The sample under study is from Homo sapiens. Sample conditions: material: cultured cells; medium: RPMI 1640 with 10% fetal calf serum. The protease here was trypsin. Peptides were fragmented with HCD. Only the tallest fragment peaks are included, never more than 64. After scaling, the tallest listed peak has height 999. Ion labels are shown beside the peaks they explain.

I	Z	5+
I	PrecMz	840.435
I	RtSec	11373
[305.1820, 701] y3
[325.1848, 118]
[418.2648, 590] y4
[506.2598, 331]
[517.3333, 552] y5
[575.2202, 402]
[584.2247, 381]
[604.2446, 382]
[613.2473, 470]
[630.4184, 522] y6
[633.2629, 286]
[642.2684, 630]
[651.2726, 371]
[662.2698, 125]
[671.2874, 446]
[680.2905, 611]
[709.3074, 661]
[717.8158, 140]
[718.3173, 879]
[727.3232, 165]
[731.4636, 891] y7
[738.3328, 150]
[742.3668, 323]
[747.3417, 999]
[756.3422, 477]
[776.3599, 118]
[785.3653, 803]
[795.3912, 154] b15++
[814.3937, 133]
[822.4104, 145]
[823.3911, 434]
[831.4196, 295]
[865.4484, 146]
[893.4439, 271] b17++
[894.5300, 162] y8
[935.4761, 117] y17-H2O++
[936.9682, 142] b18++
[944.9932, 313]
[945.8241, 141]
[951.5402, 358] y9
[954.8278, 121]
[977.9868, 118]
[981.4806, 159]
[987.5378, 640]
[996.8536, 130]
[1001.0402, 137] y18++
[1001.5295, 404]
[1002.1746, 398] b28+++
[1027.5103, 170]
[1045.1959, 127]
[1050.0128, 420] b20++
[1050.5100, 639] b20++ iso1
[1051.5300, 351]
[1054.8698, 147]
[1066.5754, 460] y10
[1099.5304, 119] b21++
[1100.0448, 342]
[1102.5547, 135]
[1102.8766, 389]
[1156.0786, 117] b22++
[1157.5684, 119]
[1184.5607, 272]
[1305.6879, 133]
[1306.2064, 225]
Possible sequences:
  SGPSTPHVNFLLDSHPVSPEVIVEHTLNQN[Deamidated]GYTLVITGK 0.90
Mods: deamidation on N30 | Chemical formula: C188H293N49O60 | Species: Homo sapiens | Order taken from the database: S1-H15, P16-V17, P19-E20, V23-N28, T37-K39